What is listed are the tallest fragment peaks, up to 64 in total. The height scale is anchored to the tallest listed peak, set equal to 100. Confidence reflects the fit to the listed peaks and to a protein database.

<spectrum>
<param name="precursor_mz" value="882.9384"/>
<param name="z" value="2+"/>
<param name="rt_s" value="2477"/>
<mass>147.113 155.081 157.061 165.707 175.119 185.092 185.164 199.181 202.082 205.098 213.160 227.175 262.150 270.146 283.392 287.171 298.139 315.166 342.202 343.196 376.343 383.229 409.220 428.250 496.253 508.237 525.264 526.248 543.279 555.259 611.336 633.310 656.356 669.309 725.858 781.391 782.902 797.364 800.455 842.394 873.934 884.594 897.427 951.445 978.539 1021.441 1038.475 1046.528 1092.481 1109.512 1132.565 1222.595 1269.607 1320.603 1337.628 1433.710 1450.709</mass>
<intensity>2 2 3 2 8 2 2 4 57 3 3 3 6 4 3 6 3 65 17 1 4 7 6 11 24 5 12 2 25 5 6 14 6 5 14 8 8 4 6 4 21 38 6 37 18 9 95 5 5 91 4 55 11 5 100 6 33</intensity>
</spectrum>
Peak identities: y1 = 175.119, int(LL-CO) = 199.181, b2 = 202.082, int(LL) = 227.175, y2 = 262.150, a3 = 287.171, b3-NH3 = 298.139, b3 = 315.166, int(LLD) = 342.202, y3 = 409.220, b4 = 428.250, y4 = 496.253, b5-H2O = 525.264, b5-NH3 = 526.248, b5 = 543.279, y10++ = 555.259, y5 = 633.310, b6 = 656.356, y12++ = 669.309, y13++ = 725.858, prec-H2O++ = 873.934, y8 = 951.445, y9-NH3 = 1021.441, y9 = 1038.475, y10-NH3 = 1092.481, y10 = 1109.512, b11 = 1132.565, y11 = 1222.595, y12-NH3 = 1320.603, y12 = 1337.628, y13 = 1450.709
Possible sequences:
1. SNLLDLASGNFHSFSR, very strong
Modifications: none; Theoretical neutral mass: 1763.8591 Da; Explained intensity: 82%; Backbone bonds with an ion: 12 of 15; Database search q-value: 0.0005; Precursor neutral mass: 1763.862 Da; Termini: one end was not made by the enzyme

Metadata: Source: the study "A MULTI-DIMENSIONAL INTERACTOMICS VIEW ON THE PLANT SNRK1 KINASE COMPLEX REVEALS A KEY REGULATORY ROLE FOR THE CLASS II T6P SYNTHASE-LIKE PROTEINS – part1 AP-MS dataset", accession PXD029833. The sample was obtained from Arabidopsis thaliana. The digesting enzyme was trypsin.